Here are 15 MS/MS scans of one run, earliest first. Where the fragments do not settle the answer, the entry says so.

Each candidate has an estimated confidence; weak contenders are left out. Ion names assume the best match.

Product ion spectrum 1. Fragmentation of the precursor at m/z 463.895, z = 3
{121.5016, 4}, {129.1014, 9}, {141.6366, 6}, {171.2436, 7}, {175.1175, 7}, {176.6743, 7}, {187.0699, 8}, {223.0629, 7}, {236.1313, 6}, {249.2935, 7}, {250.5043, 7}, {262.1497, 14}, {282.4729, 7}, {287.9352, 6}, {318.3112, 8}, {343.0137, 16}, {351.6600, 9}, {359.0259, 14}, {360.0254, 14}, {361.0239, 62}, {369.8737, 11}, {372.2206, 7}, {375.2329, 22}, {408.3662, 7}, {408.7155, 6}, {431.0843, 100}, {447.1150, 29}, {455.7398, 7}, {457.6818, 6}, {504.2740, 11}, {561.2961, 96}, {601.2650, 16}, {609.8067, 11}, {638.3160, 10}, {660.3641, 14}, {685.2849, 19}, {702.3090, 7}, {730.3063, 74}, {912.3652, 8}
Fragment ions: 175.12 y1 +R, 262.15 y2 +S, 375.23 y3 +L, 504.27 y4 +E, 561.30 y5 +G, 660.36 y6 +V, 609.81 y11^2, 638.32 y12^2 +G, 601.27 b6, 730.31 b7 +E, 702.31 a7, 187.07 int GE
Peptide: (cam)-GGSRGEEVGELSR [leaning]
Precursor neutral mass: 1388.663 Da

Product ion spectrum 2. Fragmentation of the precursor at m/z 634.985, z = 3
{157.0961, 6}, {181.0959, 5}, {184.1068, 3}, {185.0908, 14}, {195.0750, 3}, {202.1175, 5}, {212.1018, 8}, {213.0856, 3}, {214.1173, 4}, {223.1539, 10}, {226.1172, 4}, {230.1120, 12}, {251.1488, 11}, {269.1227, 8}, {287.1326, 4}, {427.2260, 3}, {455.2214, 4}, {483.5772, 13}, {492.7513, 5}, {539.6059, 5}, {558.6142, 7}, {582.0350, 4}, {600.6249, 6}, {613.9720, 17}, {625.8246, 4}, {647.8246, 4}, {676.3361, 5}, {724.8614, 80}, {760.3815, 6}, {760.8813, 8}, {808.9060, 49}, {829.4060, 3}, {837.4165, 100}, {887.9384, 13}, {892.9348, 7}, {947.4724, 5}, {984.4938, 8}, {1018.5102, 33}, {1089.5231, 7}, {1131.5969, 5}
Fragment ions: 647.82 y13^2, 676.34 y14^2 +G, 724.86 y15^2 +P, 760.38 y16^2 +A, 808.91 y17^2 +P, 539.61 y17^3, 837.42 y18^2 +G, 558.61 y18^3, 887.94 y19^2 +T, 230.11 b2 +(cam)-AT, 287.13 b3 +G, 455.22 b5 +PA, 212.10 b2-H2O, 269.12 b3-H2O, 202.12 a2, 427.23 a5, 226.12 int GPA, 760.88 y16^2 13C
Peptide: (cam)-ATGPAPGPTGEREPAAGPGR [doubtful]
Precursor neutral mass: 1901.933 Da

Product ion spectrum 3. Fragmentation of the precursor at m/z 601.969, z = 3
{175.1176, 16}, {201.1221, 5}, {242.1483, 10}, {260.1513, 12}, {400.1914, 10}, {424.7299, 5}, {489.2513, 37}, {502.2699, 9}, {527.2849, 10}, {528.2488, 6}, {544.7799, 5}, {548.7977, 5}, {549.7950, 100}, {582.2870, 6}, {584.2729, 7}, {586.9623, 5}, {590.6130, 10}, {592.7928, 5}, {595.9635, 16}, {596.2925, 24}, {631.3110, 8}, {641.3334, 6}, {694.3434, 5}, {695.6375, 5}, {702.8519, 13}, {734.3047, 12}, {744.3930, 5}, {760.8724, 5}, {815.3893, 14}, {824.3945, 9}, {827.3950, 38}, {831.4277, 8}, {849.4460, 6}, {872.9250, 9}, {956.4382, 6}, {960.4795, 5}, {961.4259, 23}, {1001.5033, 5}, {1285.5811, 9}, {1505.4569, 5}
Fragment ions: 175.12 y1 +R, 260.15 y4^2 +STR, 424.73 y7^2 +SLE, 489.25 y8^2 +E, 582.29 y10^2 +AD, 702.85 y12^2 +QL, 824.39 y14^2 +AD(cam), 400.19 b3 +RAD(cam), 528.25 b4 +Q, 641.33 b5 +L, 827.40 b7 +AD, 956.44 b8 +E, 815.39 b14^2, 502.27 y4-NH3, 631.31 y5-NH3, 744.39 y6-NH3, 831.43 y7-NH3, 694.34 y12-NH3^2, 595.96 prec-H2O^3, 596.29 prec-NH3^3, 201.12 int SL, 242.15 int QL
Peptide: RAD(cam)QLADESLESTRR [tentative]; else (cam)-RADQLADESLESTRR [doubtful]
The fragments leave the site open.
Precursor neutral mass: 1802.885 Da

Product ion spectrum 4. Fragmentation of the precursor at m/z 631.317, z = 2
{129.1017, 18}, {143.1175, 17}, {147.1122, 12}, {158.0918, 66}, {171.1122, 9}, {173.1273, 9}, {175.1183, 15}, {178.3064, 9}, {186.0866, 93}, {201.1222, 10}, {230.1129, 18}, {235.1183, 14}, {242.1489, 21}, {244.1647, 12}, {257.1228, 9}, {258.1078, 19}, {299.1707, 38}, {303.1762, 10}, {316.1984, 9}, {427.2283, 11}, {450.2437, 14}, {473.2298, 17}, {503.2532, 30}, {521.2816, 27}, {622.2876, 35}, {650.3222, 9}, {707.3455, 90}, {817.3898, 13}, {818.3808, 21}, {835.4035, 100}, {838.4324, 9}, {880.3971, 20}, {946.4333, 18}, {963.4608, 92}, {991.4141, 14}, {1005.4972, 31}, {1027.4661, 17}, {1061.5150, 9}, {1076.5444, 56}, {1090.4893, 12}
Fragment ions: 175.12 y1 +R, 303.18 y2 +Q, 450.24 y3 +F, 521.28 y4 +A, 650.32 y5 +E, 707.35 y6 +G, 835.40 y7 +Q, 963.46 y8 +Q, 1076.54 y9 +L, 186.09 b2 +(cam)-GA, 299.17 b3 +L, 427.23 b4 +Q, 817.39 y7-H2O, 818.38 y7-NH3, 946.43 y8-NH3, 473.23 y8-H2O^2, 158.09 a2, 242.15 int LQ, 257.12 int QQ, 258.11 int GEA
Peptide: (cam)-GALQQGEAFQR [leaning]
Precursor neutral mass: 1260.619 Da

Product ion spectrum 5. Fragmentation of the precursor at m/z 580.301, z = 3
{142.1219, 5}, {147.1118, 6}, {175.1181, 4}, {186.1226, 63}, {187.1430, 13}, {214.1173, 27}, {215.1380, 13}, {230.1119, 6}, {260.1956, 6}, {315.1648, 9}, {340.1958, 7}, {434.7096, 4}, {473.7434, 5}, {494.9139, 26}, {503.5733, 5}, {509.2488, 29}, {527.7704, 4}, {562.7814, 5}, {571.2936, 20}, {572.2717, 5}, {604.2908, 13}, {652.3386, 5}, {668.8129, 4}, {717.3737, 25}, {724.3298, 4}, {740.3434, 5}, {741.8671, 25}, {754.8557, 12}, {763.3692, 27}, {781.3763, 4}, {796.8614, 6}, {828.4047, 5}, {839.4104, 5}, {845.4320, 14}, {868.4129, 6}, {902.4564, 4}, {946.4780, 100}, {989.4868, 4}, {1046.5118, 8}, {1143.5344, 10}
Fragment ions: 175.12 y1 +R, 652.34 y4 +EYK(cam), 781.38 y5 +E, 868.41 y6 +S, 434.71 y6^2, 1143.53 y9 +GAF, 572.27 y9^2, 215.14 b2 +IT, 763.37 y5-H2O, 187.14 a2
Peptide: ITPGARGAFSEEYK(cam)R [doubtful]; else ITPGARGAFSEE(cam)YKR [doubtful]
The fragments leave the site open.
Precursor neutral mass: 1737.881 Da

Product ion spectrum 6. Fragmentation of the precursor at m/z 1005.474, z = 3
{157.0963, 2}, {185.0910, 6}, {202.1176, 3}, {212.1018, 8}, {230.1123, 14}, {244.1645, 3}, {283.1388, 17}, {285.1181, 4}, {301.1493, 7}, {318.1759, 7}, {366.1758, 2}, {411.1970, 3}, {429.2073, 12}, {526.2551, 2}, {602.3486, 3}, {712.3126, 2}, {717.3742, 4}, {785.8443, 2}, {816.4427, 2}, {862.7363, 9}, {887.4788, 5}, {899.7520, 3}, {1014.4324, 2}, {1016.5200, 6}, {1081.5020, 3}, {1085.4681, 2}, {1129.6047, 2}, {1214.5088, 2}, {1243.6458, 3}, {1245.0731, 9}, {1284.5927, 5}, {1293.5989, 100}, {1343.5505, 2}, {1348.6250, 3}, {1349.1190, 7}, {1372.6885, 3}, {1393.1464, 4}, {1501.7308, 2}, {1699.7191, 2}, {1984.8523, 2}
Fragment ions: 244.16 y2 +PK, 602.35 y5 +ETK, 717.37 y6 +D, 816.44 y7 +V, 887.48 y8 +A, 1016.52 y9 +E, 1129.60 y10 +I, 1243.65 y11 +N, 1372.69 y12 +E, 1501.73 y13 +E, 1081.50 y20^2, 1245.07 y23^2 +PTE, 1293.60 y24^2 +P, 1393.15 y26^2 +AQ, 230.11 b2 +(cam)-AT, 301.15 b3 +A, 429.21 b4 +Q, 526.26 b5 +P, 1284.59 y24-H2O^2, 1348.63 y25-H2O^2, 1349.12 y25-NH3^2, 212.10 b2-H2O, 283.14 b3-H2O, 411.20 b4-H2O, 202.12 a2
Peptide: (cam)-ATAQPPTETGESSQAEENIEAVDETKPK [leaning]
Precursor neutral mass: 3013.400 Da

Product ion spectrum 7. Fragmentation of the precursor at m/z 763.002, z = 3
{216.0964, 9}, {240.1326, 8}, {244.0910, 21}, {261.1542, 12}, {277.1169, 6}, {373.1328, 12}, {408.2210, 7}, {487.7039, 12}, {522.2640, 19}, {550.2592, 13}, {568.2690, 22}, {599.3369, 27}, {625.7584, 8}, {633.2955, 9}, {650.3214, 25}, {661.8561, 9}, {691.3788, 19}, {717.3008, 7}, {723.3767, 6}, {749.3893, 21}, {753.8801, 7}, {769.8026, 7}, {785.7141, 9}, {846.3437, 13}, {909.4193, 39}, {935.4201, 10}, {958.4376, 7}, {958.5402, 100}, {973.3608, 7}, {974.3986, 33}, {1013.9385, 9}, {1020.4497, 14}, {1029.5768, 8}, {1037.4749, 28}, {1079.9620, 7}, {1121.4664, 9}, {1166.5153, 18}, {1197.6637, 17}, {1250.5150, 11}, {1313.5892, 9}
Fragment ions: 261.15 y2 +NK, 408.22 y3 +F, 522.26 y4 +N, 650.32 y5 +Q, 749.39 y6 +V, 909.42 y7 +C(cam), 1037.47 y8 +Q, 1166.52 y9 +E, 1313.59 y10 +F, 1079.96 y17^2, 244.09 b2 +(cam)-AD, 373.13 b3 +E, 717.30 b6 +TKD, 846.34 b7 +E, 974.40 b8 +Q, 487.70 b8^2, 1121.47 b9 +F, 1250.52 b10 +E, 625.76 b10^2, 769.80 b12^2 +QC(cam), 633.30 y5-NH3, 1020.45 y8-NH3, 216.10 a2, 277.12 int FE
Peptide: (cam)-ADETKDEQFEQC(cam)VQNFNK [leaning]
Precursor neutral mass: 2285.984 Da

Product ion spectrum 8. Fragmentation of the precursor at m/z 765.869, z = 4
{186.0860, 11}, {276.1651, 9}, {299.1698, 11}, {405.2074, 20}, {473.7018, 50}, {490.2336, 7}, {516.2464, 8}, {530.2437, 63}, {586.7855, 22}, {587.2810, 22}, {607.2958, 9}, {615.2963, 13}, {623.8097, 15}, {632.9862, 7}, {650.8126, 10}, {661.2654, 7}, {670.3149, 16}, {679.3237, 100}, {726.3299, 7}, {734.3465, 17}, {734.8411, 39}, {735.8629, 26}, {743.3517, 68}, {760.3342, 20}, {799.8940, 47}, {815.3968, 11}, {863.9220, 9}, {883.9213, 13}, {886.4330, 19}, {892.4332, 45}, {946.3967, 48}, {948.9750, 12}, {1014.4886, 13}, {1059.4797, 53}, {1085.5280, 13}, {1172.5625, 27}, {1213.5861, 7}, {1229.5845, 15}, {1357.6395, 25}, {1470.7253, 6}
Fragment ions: -
Peptide: unknown
Precursor neutral mass: 3059.447 Da

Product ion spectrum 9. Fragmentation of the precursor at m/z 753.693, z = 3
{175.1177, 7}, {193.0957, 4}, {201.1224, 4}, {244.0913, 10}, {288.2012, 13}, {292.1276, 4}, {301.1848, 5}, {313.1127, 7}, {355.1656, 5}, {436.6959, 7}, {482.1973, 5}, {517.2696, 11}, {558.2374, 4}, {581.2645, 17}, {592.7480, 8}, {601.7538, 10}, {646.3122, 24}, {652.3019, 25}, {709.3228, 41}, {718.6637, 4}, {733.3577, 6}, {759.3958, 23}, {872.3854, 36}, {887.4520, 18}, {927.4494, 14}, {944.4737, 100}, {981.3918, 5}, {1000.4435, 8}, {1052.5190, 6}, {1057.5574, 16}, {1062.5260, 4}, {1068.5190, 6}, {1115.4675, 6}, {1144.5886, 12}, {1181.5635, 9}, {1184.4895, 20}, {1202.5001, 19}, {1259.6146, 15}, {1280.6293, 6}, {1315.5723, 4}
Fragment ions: 175.12 y1 +R, 288.20 y2 +L, 517.27 y4 +ND, 646.31 y5 +E, 759.40 y6 +L, 887.45 y7 +Q, 944.47 y8 +G, 1057.56 y9 +I, 1144.59 y10 +S, 1259.61 y11 +D, 482.20 b4, 581.26 b5 +V, 652.30 b6 +A, 709.32 b7 +G, 355.17 b7^2, 872.39 b8 +Y, 436.70 b8^2, 1000.44 b9 +Q, 1115.47 b10 +D, 558.24 b10^2, 1202.50 b11 +S, 601.75 b11^2, 1315.57 b12 +I, 927.45 y8-NH3, 1184.49 b11-H2O, 592.75 b11-H2O^2, 201.12 int SI, 244.09 int QD, 292.13 int YQ
Peptide: (cam)-HSAEVAGYQDSIGQLENDLR [doubtful]; else H(cam)SAEVAGYQDSIGQLENDLR [doubtful]; else HSAE(cam)VAGYQDSIGQLENDLR [doubtful]
The fragments leave the site open.
Precursor neutral mass: 2258.057 Da

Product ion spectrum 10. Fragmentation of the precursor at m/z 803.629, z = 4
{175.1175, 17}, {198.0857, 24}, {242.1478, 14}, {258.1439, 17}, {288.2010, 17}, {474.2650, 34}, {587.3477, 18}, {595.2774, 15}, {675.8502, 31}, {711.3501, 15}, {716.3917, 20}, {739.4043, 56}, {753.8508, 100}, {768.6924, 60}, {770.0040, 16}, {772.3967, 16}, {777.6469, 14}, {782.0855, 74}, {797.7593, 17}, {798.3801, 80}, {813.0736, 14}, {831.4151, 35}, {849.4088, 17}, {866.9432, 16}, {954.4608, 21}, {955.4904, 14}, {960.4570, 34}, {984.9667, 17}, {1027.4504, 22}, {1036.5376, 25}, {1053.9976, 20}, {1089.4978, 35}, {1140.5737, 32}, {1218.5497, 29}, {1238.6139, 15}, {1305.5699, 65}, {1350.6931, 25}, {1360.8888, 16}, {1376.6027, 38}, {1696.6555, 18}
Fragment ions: 175.12 y1 +R, 288.20 y2 +L, 474.27 y4 +GE, 587.35 y5 +L, 716.39 y6 +E, 831.42 y7 +D, 960.46 y8 +E, 1089.50 y9 +E, 1218.55 y10 +E, 1305.57 y11 +S, 1376.60 y12 +A, 242.15 b2 +(cam)-IA, 595.28 b5 +ESH, 1036.54 b9, 1350.69 b12 +SNL, 675.85 b12^2
Peptide: (cam)-IAESHLQSISNLNENQASEEEDELGELR [tentative]
Precursor neutral mass: 3210.487 Da

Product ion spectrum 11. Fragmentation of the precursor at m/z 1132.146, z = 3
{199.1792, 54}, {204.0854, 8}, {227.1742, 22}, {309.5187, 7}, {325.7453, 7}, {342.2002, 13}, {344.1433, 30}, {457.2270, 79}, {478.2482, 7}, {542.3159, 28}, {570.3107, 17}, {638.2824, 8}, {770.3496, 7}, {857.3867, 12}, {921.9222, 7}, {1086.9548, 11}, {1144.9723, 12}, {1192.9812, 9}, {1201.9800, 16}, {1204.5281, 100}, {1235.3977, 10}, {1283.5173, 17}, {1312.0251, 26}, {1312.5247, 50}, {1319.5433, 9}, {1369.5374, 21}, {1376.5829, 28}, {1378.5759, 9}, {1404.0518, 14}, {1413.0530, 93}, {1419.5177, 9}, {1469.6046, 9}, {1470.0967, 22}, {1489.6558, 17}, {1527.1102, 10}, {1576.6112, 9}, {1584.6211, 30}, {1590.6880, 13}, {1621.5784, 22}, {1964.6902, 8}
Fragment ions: 478.25 y4, 770.35 y6 +YE, 857.39 y7 +S, 1204.53 y10 +PSY, 1319.54 y11 +D, 1376.58 y12 +G, 1489.66 y13 +L, 1086.95 y20^2, 1201.98 y22^2 +DD, 1283.52 y23^2 +Y, 1312.03 y24^2 +G, 1369.54 y25^2 +N(deam), 1413.05 y26^2 +S, 1469.60 y27^2 +I, 1527.11 y28^2 +D, 1584.62 y29^2 +D, 227.17 b2 +LL, 342.20 b3 +D, 457.23 b4 +D, 570.31 b5 +I, 1192.98 y22-H2O^2, 1404.05 y26-H2O^2, 199.18 a2, 542.32 a5, 344.14 int LDD, 1312.52 y24^2 13C, 1470.10 y27^2 13C
Peptide: LLDDISN(deam)GYDDSEDGGHTLGDPSYSYETTEK [confident]
Bond coverage: 16 of 30; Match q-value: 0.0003; Protein: Microtubule-associated protein 1B (MAP1B, P46821); Precursor neutral mass: 3393.416 Da

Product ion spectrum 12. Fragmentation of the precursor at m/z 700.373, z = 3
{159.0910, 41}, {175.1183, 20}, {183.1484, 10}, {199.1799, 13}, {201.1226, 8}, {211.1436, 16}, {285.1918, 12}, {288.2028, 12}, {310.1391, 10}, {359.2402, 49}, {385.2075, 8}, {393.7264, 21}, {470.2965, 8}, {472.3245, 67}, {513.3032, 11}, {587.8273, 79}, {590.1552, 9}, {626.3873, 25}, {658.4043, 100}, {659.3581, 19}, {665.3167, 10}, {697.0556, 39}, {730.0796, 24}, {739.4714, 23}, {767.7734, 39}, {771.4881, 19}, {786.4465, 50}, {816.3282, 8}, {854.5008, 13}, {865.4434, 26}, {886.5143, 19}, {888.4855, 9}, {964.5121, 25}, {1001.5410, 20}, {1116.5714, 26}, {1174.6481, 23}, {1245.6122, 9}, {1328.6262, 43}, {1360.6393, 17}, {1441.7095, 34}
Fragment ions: 175.12 y1 +R, 288.20 y2 +L, 359.24 y3 +A, 472.32 y4 +I, 658.40 y5 +W, 771.49 y6 +L, 886.51 y7 +D, 1001.54 y8 +D, 1116.57 y9 +D, 1245.61 y10 +E, 1360.64 y11 +D, 285.19 b2 +(cam)-VK, 513.30 b4 +EV, 626.39 b5 +L, 739.47 b6 +L, 854.50 b7 +D, 1328.63 b11, 1441.71 b12 +L, 470.30 int KEVL, 159.09 Imm-W
Peptide: (cam)-VKEVLLDEDDDLWIALR [doubtful]; else VK(cam)EVLLDEDDDLWIALR [doubtful]
The fragments leave the site open.
Precursor neutral mass: 2098.097 Da

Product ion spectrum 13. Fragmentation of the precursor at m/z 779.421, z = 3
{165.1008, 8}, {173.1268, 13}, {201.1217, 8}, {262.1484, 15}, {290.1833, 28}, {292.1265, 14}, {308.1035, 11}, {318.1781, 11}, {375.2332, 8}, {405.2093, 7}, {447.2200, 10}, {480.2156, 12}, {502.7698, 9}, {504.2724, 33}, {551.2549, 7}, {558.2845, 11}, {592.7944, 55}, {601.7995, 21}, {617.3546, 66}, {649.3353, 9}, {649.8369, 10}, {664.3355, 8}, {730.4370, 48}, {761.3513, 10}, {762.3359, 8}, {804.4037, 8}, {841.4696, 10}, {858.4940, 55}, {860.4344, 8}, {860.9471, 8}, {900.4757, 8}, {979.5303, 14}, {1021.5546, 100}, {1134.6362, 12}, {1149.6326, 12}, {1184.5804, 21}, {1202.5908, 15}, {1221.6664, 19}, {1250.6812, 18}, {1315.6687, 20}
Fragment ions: 262.15 y2 +SR, 375.23 y3 +I, 504.27 y4 +E, 617.35 y5 +I, 730.44 y6 +L, 858.49 y7 +Q, 1021.55 y8 +Y, 1134.64 y9 +I, 1221.67 y10 +S, 318.18 b2 +(cam)-LF, 447.22 b3 +E, 900.48 b7, 558.28 b9^2 +SQ, 1202.59 b10 +S, 601.80 b10^2, 1315.67 b11 +I, 860.43 b14^2 +YQL, 841.47 y7-NH3, 502.77 y8-NH3^2, 1184.58 b10-H2O, 592.79 b10-H2O^2, 649.34 b11-H2O^2, 290.18 a2, 173.13 int SI-CO, 201.12 int SI, 292.13 int YQ, 405.21 int FEK, 649.84 b11-H2O^2 13C
Peptide: (cam)-LFEKPLDSQSIYQLIEISR [tentative]
Precursor neutral mass: 2335.241 Da

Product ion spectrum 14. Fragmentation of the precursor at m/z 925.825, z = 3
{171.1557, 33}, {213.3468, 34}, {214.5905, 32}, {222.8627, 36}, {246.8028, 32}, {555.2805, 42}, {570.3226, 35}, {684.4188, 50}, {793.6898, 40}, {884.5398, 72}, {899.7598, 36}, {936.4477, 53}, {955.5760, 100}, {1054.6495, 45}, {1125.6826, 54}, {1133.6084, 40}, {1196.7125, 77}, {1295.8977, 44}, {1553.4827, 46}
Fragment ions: 684.42 y6, 884.54 y8 +VT, 955.58 y9 +A, 1054.65 y10 +V, 1125.68 y11 +A, 1196.71 y12 +A
Peptide: ASFAHSFVSGC(cam)VAGSIAAVAVTPLDVLK at M+1 [tentative]
Precursor neutral mass: 2774.453 Da (M+1 peak)

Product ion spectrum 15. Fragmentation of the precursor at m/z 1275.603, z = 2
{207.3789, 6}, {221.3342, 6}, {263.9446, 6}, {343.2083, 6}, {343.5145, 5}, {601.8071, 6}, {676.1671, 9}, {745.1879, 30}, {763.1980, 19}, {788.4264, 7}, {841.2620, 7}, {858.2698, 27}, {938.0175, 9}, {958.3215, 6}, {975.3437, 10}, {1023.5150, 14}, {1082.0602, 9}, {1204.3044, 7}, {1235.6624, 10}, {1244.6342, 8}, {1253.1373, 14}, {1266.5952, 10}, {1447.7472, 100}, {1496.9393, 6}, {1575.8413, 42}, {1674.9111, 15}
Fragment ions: 343.21 y3 +PAR, 1023.52 y9, 1235.66 y11 +IV, 1447.75 y13 +PD, 1575.84 y14 +K, 788.43 y14^2, 1674.91 y15 +V, 938.02 y17^2 +SL, 676.17 b5, 763.20 b6 +S, 975.34 b8 +LV, 745.19 b6-H2O, 858.27 b7-H2O, 958.32 b8-NH3, 1266.60 prec-H2O^2
Peptide: C(cam)EDC(cam)Q(-nh3)SLVKPDIVFFGESLPAR [doubtful]
Precursor neutral mass: 2549.191 Da

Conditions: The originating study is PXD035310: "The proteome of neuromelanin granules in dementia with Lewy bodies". The sample originates from Homo sapiens. Protease used: trypsin. The measurements used Orbitrap Fusion Lumos as the mass spectrometer and HCD for fragmentation.